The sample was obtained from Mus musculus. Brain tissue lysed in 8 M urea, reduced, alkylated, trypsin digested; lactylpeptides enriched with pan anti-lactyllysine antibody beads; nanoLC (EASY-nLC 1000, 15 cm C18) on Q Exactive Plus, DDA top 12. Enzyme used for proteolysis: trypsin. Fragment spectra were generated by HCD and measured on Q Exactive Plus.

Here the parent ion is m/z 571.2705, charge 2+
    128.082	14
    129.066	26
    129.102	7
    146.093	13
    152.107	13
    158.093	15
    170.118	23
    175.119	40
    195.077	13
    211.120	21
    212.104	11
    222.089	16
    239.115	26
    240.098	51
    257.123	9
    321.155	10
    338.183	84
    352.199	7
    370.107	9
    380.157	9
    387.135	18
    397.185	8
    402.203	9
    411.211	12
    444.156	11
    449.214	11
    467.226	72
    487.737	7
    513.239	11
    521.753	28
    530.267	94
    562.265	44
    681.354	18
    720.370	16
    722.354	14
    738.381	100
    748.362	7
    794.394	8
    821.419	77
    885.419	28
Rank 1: QQM(ox)GK(hib)EYR [0.90]
Modified residues: oxidation on M3 and hydroxyisobutyrylation on K5
Chemical formula: C47H76N14O17S
Precursor mass error: +2.7 ppm
Bonds covered: 6 of 7
Protein's organism: Mus musculus
Annotation: 738.381 y5 | 338.183 y2 | 821.419 y6-CH4SO | 467.226 y3 | 240.098 b2-NH3 | 562.265 precursor-H2O 2+ | 175.119 y1 | 885.419 y6 | 239.115 b2-H2O | 387.135 b3-NH3 | 681.354 y4 | 720.370 y5-H2O | 158.093 y1-NH3 | 449.214 y3-H2O | 444.156 b4-NH3 | 321.155 y2-NH3 | 257.123 b2 | 397.185 b4-CH4SO